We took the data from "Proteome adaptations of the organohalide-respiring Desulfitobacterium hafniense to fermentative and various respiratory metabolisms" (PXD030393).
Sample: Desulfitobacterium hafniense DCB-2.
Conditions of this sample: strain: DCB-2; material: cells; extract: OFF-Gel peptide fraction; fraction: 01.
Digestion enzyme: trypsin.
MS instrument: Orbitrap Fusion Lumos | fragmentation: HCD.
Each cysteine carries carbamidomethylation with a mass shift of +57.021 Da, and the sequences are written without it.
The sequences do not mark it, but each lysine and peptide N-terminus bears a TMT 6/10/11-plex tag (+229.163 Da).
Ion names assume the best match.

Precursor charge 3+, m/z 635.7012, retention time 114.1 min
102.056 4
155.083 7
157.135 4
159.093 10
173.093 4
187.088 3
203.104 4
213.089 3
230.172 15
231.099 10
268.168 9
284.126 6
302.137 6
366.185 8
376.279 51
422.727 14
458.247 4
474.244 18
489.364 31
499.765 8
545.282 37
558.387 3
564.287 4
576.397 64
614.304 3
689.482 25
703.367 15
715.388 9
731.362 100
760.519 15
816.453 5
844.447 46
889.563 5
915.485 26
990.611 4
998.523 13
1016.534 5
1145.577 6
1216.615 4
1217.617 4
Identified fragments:
376.279	y1 +K
489.364	y2 +L
576.397	y3 +S
689.482	y4 +L
760.519	y5 +A
889.563	y6 +E
990.611	y7 +T
474.244	b2 +ED
545.282	b3 +A
731.362	b4 +W
844.447	b5 +L
915.485	b6 +A
1016.534	b7 +T
1145.577	b8 +E
1216.615	b9 +A
558.387	y3-18
998.523	b7-18
703.367	a4
816.453	a5
155.083	internal AT-18
173.093	internal AT
203.104	internal TE-28
213.089	internal TE-18
231.099	internal TE
284.126	internal ATE-18
302.137	internal ATE
102.056	immonium E
159.093	immonium W
230.172	intact tag
1217.617	b9 iso1
Best match: EDAWLATEALSLK
Probability: 99%
Mods: only the fixed ones
Calculated mass: 1904.0661 Da
Intensity explained: 89%
Species: Desulfitobacterium hafniense
Residues whose order the peaks leave open: E1-D2